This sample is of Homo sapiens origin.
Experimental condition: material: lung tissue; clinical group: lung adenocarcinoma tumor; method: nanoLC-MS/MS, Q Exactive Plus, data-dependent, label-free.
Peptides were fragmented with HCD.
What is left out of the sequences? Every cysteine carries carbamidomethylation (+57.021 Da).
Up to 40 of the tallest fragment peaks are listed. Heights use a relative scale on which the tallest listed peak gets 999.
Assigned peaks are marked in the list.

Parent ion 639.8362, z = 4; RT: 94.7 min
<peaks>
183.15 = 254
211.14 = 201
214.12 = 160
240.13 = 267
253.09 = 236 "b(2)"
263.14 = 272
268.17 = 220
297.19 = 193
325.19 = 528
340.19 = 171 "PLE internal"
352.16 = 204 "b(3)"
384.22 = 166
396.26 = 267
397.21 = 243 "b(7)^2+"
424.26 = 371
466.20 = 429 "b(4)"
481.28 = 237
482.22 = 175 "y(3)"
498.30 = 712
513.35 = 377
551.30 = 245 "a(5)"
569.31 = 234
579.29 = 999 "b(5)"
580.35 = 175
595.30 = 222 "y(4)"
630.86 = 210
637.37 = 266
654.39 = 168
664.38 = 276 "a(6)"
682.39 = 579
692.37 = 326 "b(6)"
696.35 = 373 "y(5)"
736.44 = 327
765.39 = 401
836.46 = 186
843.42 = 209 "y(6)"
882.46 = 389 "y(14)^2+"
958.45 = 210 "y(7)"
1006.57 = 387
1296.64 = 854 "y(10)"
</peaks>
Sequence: DHVNLITPLEKPLQN[Deamidated]FTLCFR
Estimated probability: 0.95
Could also be: -
PTMs: deamidation on N15; Molecular formula: C116H182N30O33S; Share of listed intensity explained: 44%; Protein: Serum amyloid P-component (APCS, P02743); Protein positions: 37-57; Species: Homo sapiens; Neutral mass: 2555.316 Da